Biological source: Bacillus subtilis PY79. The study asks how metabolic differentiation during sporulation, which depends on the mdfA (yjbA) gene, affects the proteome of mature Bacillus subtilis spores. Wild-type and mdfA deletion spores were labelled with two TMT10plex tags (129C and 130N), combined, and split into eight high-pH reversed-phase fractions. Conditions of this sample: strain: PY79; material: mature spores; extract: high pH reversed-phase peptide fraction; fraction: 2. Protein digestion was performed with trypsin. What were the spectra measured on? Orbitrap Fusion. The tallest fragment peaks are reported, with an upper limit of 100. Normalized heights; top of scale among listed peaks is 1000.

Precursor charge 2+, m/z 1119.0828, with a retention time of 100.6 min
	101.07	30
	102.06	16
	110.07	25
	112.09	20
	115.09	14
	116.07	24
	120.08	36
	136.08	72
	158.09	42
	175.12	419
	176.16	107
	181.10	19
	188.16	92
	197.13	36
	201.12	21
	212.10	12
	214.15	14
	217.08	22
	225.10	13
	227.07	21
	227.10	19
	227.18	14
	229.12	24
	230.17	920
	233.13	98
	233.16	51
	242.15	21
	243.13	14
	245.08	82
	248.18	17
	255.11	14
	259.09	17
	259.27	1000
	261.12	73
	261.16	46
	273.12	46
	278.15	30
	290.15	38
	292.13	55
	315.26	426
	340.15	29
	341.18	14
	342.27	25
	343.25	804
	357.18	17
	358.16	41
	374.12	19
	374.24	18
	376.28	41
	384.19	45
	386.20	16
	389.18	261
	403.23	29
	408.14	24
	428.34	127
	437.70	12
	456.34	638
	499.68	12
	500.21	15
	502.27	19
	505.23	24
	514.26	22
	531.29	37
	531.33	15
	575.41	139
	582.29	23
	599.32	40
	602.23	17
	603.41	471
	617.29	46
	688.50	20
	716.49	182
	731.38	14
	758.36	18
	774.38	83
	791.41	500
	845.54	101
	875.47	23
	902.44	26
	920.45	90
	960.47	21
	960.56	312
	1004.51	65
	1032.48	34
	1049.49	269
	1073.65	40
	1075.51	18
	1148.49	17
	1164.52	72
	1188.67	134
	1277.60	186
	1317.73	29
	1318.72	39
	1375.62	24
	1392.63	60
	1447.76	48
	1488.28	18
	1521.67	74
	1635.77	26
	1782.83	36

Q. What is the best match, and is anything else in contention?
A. [TMT6plex]-LLFIEDIDEEPYQIDR, firm, 99%

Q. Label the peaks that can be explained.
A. 101.07 (imm(Q)); 102.06 (imm(E)); 112.09 (imm(R-NH3)); 120.08 (imm(F)); 136.08 (imm(Y)); 158.09 (y1-NH3); 175.12 (y1); 201.12 (internal DI-CO); 214.15 (internal QI-CO); 217.08 (internal ED-CO); 227.07 (internal ED-H2O); 227.10 (internal EP); 229.12 (internal DI); 230.17 (whole tag); 233.13 (internal PY-CO); 233.16 (internal LF-CO); 242.15 (internal QI); 243.13 (internal IE); 245.08 (internal ED); 259.09 (internal EE); 261.12 (internal PY); 261.16 (internal LF); 273.12 (y2-NH3); 290.15 (y2); 292.13 (internal YQ); 315.26 (a1); 340.15 (internal IED-H2O); 343.25 (b1); 357.18 (internal QID); 358.16 (internal IED); 374.12 (internal DEE); 374.24 (internal LFI); 386.20 (y3-NH3); 389.18 (internal PYQ); 403.23 (y3); 428.34 (a2); 456.34 (b2); 502.27 (internal PYQI); 505.23 (internal FIED); 514.26 (y4-NH3); 531.29 (y4); 575.41 (a3); 603.41 (b3); 617.29 (internal PYQID); 688.50 (a4); 716.49 (b4); 774.38 (y6-NH3); 791.41 (y6); 845.54 (b5); 902.44 (y7-H2O); 920.45 (y7); 960.56 (b6); 1049.49 (y8); 1073.65 (b7); 1164.52 (y9); 1188.67 (b8); 1277.60 (y10); 1317.73 (b9); 1318.72 (b9 isotope); 1392.63 (y11); 1521.67 (y12)

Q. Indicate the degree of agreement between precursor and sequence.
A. The error is +2.0 ppm relative to the theoretical m/z of 1119.0806.